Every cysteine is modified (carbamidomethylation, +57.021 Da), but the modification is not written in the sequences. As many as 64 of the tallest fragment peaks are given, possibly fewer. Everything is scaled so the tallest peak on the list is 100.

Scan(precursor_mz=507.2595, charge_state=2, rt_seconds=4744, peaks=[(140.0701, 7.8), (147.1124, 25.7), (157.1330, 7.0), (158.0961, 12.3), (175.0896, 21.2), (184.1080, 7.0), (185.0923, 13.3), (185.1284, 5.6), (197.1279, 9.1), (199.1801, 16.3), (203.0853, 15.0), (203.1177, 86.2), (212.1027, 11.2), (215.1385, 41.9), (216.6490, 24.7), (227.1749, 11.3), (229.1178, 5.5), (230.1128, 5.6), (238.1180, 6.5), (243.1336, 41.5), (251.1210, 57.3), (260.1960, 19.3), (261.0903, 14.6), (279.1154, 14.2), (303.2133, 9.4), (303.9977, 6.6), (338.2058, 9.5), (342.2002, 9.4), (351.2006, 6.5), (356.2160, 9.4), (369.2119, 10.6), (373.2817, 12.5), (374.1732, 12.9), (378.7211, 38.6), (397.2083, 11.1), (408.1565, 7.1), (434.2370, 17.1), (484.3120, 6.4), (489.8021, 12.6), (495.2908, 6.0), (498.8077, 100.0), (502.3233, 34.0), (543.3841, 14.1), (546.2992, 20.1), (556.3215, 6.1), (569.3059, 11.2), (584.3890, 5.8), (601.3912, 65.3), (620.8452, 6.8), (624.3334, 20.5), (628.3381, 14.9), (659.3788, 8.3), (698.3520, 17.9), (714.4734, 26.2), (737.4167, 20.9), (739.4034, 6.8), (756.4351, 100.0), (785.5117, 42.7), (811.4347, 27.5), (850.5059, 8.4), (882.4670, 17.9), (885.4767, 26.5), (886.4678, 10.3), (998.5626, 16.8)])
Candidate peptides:
- MAIEFAGFK - 0.90
Modified residues: none | Bond coverage: 6 of 8 | Protein's organism: Bos taurus | Order not fixed by the main ion series: F5-A6, G7-F8
What each peak is:
y7 811.4347
y1 147.1124
a2 175.0896
y6 698.3520
y8 882.4670
b2 203.0853
y5 569.3059
y7-H2O++ 397.2083
y3 351.2006
Likely interfering peptide: FMELLEPLNERK, charge 3, m/z 506.94; its peaks: b2 279.1154, y2 303.2133, b3 408.1565, y4 546.2992, y5 659.3788, y6 756.4351, y7 885.4767, y8 998.5626

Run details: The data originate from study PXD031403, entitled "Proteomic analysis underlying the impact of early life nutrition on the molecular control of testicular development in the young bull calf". The analysed material came from Bos taurus. Conditions of this sample: material: testes parenchyma. The sample was digested using trypsin. The fragmentation method was HCD, and the measurements were made on Q Exactive.